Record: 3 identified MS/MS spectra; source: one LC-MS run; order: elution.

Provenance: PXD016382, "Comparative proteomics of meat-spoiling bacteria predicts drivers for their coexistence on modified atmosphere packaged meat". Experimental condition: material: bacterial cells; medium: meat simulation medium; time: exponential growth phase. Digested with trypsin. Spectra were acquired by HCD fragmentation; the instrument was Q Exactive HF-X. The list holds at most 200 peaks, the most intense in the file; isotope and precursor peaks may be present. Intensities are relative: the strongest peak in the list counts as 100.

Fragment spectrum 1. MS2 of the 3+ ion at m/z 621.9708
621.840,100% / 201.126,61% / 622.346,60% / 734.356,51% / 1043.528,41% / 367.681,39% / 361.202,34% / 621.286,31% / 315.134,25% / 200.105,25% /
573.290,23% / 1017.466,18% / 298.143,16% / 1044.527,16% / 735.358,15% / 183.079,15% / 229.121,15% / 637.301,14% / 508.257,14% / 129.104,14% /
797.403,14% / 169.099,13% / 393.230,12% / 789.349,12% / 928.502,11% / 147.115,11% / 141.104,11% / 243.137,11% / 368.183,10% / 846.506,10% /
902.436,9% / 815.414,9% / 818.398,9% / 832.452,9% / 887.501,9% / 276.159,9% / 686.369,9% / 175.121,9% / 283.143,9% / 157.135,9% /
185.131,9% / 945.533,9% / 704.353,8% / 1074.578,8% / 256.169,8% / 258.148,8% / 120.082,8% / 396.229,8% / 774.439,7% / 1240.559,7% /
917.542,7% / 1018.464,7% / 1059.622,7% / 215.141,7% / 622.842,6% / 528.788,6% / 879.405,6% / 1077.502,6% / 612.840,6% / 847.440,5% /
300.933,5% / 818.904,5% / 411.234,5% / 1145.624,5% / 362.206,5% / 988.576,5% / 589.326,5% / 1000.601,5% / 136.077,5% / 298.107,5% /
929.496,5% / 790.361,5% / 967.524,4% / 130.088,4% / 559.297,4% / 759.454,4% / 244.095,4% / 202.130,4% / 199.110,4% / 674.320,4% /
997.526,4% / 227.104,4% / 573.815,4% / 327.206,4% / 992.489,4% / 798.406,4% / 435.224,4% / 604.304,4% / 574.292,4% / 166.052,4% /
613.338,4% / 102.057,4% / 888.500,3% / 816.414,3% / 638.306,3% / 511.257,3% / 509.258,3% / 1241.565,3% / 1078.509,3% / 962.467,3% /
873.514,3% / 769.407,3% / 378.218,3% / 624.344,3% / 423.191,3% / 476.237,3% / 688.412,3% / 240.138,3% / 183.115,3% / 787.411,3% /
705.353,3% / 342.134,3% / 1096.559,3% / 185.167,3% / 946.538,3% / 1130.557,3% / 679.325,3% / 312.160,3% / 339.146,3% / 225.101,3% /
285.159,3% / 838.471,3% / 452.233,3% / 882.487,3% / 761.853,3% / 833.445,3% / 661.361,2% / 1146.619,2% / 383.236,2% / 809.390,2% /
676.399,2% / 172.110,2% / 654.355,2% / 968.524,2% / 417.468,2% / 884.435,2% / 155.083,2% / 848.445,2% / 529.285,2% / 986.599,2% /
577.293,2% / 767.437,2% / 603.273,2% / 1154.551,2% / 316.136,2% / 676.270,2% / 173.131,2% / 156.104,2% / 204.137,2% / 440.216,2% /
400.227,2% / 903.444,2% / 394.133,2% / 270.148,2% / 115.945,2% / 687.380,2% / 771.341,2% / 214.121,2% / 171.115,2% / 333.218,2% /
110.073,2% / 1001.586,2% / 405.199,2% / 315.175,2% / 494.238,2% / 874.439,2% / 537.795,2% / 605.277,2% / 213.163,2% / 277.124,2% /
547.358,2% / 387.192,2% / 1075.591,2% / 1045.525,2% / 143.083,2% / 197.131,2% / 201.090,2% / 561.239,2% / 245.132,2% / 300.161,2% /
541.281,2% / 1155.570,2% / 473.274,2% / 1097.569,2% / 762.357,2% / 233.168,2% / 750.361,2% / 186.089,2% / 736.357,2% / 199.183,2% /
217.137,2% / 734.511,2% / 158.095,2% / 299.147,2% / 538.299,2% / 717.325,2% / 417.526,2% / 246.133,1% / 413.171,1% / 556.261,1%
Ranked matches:
1. DILD[-18.0106]GKYDDLPEDAFR: 0.85
2. none of these: 0.15
Elemental formula: C83H122N20O29; Precursor mass error: +11.7 ppm; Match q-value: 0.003; Order not fixed by the main ion series: D1-I2, D4-K6, A14-F15
Fragment annotation: 175.121 y1, 393.230 y3, 508.257 y4, 637.301 y5, 734.356 y6, 367.681 y6^2, 847.440 y7, 962.467 y8, 1077.502 y9, 1240.559 y10, 761.853 y13^2, 818.398 y14^2, 229.121 b2, 624.344 b6, 787.411 b7, 902.436 b8, 1017.466 b9, 1130.557 b10, 158.095 y1-NH3, 717.325 y6-NH3, 809.390 y14-H2O^2, 884.435 b8-H2O, 201.126 a2, 874.439 a8, 283.143 D[-18.0106]GK internal, 342.134 PED internal, 396.229 LD[-18.0106]GK internal, 413.171 PEDA internal, 102.057 imm(E), 120.082 imm(F), 136.077 imm(Y), 202.130 a2 M+1, 368.183 y6^2 M+1, 509.258 y4 M+1, 638.306 y5 M+1, 735.358 y6 M+1, 736.357 y6 M+2, 762.357 y13^2 M+1, 818.904 y14^2 M+1, 848.445 y7 M+1, 903.444 b8 M+1, 1018.464 b9 M+1, 1078.509 y9 M+1, 1241.565 y10 M+1

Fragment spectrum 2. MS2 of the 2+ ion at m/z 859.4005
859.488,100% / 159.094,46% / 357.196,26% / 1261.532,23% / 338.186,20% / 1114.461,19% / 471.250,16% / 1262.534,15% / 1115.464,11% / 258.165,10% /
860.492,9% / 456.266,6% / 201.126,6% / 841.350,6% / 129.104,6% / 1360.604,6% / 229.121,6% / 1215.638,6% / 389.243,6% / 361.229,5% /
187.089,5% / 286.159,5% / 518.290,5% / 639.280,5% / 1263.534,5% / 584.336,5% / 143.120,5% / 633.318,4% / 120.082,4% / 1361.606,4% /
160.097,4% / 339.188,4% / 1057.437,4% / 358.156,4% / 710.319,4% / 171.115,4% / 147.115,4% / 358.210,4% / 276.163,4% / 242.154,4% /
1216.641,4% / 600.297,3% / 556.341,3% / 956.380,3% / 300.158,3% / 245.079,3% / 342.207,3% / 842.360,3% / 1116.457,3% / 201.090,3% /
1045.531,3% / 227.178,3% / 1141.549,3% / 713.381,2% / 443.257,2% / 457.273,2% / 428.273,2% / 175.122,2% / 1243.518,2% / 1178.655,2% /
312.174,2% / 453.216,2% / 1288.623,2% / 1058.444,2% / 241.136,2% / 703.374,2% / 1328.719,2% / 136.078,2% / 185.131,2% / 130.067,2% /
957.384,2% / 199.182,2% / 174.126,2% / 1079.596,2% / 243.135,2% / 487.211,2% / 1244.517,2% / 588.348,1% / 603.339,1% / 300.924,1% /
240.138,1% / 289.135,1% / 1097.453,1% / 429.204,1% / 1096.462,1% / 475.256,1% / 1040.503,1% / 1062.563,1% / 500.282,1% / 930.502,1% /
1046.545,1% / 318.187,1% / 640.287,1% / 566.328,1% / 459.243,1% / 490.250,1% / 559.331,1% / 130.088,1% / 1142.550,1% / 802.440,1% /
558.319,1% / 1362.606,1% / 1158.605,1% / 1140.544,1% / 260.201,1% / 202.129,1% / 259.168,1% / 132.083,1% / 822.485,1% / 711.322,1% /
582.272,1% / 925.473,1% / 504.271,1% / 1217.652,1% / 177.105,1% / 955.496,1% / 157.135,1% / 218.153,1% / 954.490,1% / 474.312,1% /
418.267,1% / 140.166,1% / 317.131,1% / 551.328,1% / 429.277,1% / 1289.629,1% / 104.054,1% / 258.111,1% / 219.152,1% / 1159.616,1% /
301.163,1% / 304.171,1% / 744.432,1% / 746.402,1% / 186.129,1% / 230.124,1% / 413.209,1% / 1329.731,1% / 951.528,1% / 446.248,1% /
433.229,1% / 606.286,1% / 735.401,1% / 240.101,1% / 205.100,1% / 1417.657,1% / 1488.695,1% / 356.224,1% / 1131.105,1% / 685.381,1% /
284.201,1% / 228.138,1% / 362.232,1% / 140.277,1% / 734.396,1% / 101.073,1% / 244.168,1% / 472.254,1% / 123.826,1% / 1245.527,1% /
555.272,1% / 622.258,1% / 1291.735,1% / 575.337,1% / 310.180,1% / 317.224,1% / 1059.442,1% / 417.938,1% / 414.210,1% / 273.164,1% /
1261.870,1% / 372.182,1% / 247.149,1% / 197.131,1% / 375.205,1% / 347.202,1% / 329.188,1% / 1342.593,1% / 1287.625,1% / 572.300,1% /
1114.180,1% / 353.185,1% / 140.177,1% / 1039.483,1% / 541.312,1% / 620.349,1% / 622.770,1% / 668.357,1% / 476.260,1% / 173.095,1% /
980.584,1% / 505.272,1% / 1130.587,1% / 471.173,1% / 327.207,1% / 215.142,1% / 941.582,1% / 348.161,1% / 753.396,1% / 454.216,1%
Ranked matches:
1. GIWVFGTDMAGEDYR at M+1: 0.99
Elemental formula: C77H109N19O24S; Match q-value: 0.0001; Order not fixed by the main ion series: G1-I2, D8-M9, G11-E12
Fragment annotation: 175.122 y1, 338.186 y2, 453.216 y3, 639.280 y5, 710.319 y6, 956.380 y8, 1057.437 y9, 1114.461 y10, 1261.532 y11, 1360.604 y12, 171.115 b2, 357.196 b3, 456.266 b4, 603.339 b5, 622.258 y5-NH3, 1096.462 y10-H2O, 1243.518 y11-H2O, 1342.593 y12-H2O, 143.120 a2, 428.273 a4, 177.105 FG-CO internal, 205.100 FG internal, 219.152 VF-CO internal, 240.101 AGE-H2O internal, 245.079 ED internal, 247.149 VF internal, 258.111 AGE internal, 258.165 WV-CO internal, 286.159 WV internal, 304.171 VFG internal, 433.229 WVF internal, 490.250 WVFG internal, 104.054 imm(M), 120.082 imm(F), 136.078 imm(Y), 159.094 imm(W), 160.097 imm(W) M+1, 259.168 WV-CO internal M+1, 339.188 y2 M+1, 429.277 a4 M+1, 454.216 y3 M+1, 457.273 b4 M+1, 640.287 y5 M+1, 711.322 y6 M+1, 957.384 y8 M+1, 1058.444 y9 M+1, 1059.442 y9 M+2, 1115.464 y10 M+1, 1244.517 y11-H2O M+1, 1245.527 y11-H2O M+2, 1262.534 y11 M+1, 1263.534 y11 M+2, 1361.606 y12 M+1, 1362.606 y12 M+2

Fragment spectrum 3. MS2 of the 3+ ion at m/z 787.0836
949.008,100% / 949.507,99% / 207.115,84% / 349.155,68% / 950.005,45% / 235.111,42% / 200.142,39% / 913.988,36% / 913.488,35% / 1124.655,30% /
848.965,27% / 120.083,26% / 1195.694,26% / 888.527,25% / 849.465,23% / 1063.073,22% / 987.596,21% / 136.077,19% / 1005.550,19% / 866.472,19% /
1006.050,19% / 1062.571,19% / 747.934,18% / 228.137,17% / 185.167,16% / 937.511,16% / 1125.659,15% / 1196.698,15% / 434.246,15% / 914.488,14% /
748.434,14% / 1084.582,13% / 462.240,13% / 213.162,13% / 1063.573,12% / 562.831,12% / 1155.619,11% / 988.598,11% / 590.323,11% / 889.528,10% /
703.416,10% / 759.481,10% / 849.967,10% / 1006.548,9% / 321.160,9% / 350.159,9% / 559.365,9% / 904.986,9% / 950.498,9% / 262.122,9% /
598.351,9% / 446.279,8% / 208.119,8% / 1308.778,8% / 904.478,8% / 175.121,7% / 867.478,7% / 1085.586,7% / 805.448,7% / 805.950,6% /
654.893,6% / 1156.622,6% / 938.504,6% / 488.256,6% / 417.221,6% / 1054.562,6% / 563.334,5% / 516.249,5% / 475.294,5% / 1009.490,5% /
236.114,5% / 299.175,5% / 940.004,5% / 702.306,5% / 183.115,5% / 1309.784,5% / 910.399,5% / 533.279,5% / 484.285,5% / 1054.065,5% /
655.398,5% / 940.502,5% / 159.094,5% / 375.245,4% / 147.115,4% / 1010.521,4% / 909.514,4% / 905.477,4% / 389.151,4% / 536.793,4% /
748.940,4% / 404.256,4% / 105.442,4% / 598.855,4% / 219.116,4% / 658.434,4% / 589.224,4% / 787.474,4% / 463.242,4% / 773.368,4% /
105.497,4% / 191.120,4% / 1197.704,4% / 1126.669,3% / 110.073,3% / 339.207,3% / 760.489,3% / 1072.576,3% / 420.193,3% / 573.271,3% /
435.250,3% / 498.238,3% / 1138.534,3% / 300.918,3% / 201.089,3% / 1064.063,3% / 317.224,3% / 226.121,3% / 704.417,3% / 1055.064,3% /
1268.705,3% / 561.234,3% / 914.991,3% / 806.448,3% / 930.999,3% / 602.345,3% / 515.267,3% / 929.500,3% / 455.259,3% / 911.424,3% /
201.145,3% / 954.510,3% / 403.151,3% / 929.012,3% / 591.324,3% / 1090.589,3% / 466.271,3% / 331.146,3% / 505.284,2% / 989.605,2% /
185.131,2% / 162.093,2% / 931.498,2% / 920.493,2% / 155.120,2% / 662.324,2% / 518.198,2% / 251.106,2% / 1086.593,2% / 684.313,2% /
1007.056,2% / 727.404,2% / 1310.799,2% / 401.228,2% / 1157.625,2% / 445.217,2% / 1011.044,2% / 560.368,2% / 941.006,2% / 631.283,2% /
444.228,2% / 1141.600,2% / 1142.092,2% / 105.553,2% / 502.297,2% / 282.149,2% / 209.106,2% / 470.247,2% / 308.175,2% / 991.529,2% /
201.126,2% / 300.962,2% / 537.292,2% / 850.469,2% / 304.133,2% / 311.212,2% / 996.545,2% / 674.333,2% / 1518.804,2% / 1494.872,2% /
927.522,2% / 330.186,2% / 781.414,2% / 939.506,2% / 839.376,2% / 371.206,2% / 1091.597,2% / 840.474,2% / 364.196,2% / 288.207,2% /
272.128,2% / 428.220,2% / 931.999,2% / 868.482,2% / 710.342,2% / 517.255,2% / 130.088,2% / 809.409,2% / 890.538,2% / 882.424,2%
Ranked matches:
1. SFNIAESDWLAHVETVIASLR at M+1: 0.99
Elemental formula: C106H164N28O33; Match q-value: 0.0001; Order not fixed by the main ion series: S1-F2, A18-S19
Fragment annotation: 175.121 y1, 288.207 y2, 446.279 y4, 559.365 y5, 658.434 y6, 759.481 y7, 888.527 y8, 987.596 y9, 1124.655 y10, 562.831 y10^2, 1195.694 y11, 598.351 y11^2, 1308.778 y12, 654.893 y12^2, 1494.872 y13, 747.934 y13^2, 805.448 y14^2, 848.965 y15^2, 913.488 y16^2, 949.008 y17^2, 1005.550 y18^2, 1062.571 y19^2, 235.111 b2, 349.155 b3, 462.240 b4, 533.279 b5, 662.324 b6, 904.478 y16-H2O^2, 940.004 y17-H2O^2, 996.545 y18-H2O^2, 1054.065 y19-NH3^2, 331.146 b3-H2O, 444.228 b4-H2O, 445.217 b4-NH3, 515.267 b5-H2O, 516.249 b5-NH3, 207.115 a2, 321.160 a3, 434.246 a4, 505.284 a5, 183.115 TV-H2O internal, 185.131 IA internal, 185.167 VI-CO internal, 200.142 NI-CO internal, 201.089 AE internal, 201.126 TV internal, 209.106 AH internal, 213.162 VI internal, 228.137 NI internal, 262.122 FN internal, 299.175 NIA internal, 308.175 AHV internal, 389.151 SDW internal, 403.151 AESD internal, 428.220 NIAE internal, 518.198 ESDW internal, 110.073 imm(H), 120.083 imm(F), 159.094 imm(W), 201.145 NI-CO internal M+1, 208.119 a2 M+1, 236.114 b2 M+1, 350.159 b3 M+1, 435.250 a4 M+1, 463.242 b4 M+1, 517.255 b5-NH3 M+1, 560.368 y5 M+1, 563.334 y10^2 M+1, 598.855 y11^2 M+1, 655.398 y12^2 M+1, 748.434 y13^2 M+1, 748.940 y13^2 M+2, 760.489 y7 M+1, 805.950 y14^2 M+1, 806.448 y14^2 M+2, 849.465 y15^2 M+1, 849.967 y15^2 M+2, 850.469 y15^2 M+3, 889.528 y8 M+1, 890.538 y8 M+2, 904.986 y16-H2O^2 M+1, 913.988 y16^2 M+1, 914.488 y16^2 M+2, 914.991 y16^2 M+3, 940.502 y17-H2O^2 M+1, 941.006 y17-H2O^2 M+2, 949.507 y17^2 M+1, 950.005 y17^2 M+2, 988.598 y9 M+1, 989.605 y9 M+2, 1006.050 y18^2 M+1, 1006.548 y18^2 M+2, 1007.056 y18^2 M+3, 1054.562 y19-NH3^2 M+1, 1055.064 y19-NH3^2 M+2, 1063.073 y19^2 M+1, 1063.573 y19^2 M+2, 1125.659 y10 M+1, 1126.669 y10 M+2, 1196.698 y11 M+1, 1197.704 y11 M+2, 1309.784 y12 M+1, 1310.799 y12 M+2